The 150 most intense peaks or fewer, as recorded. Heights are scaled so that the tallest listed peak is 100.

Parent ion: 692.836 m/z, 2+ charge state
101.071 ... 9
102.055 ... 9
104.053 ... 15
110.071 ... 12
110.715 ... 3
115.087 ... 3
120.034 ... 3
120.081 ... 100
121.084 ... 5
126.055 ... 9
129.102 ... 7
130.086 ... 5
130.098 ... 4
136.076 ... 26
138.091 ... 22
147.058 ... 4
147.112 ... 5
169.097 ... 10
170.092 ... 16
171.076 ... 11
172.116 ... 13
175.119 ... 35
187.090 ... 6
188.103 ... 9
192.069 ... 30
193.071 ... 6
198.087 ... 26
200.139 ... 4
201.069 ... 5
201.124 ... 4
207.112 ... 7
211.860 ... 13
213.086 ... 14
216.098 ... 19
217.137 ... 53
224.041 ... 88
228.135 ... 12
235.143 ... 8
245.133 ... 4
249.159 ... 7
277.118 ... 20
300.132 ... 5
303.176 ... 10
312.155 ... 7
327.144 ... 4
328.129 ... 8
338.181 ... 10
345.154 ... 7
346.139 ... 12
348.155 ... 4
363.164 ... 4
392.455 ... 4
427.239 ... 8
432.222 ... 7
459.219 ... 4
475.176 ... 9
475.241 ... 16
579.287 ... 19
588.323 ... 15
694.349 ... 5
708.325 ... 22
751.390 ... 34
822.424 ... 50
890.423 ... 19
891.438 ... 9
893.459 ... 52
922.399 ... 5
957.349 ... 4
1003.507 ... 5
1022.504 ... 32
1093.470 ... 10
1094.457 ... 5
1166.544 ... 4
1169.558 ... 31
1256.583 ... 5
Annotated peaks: F immonium (120.081) | y7 (893.459) | y6 (822.424) | y1 (175.119) | y5 (751.390) | y8 (1022.504) | y9 (1169.558) | Y immonium (136.076) | b2-H2O (198.087) | internal FE (277.118) | b2 (216.098) | y3 (475.241) | y4 (588.323) | H immonium (110.071) | b3-NH3 (346.139) | y2 (338.181) | E immonium (102.055) | a2 (188.103) | b4-NH3 (475.176) | a1 (101.071) | b3-H2O (345.154) | F immonium isotope (121.084) | b3 (363.164) | internal FEA (348.155)
Proposed peptide: QSFEAAYLHYR (99%)
Matched intensity: 49%
Bond coverage: 9 of 10
Organism: Bacillus subtilis

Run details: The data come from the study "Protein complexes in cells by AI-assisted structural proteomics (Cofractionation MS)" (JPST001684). The specimen is from Bacillus subtilis subsp. subtilis str. 168. Sample conditions: strain: 168. Proteolysis: trypsin. Instrument: Q Exactive.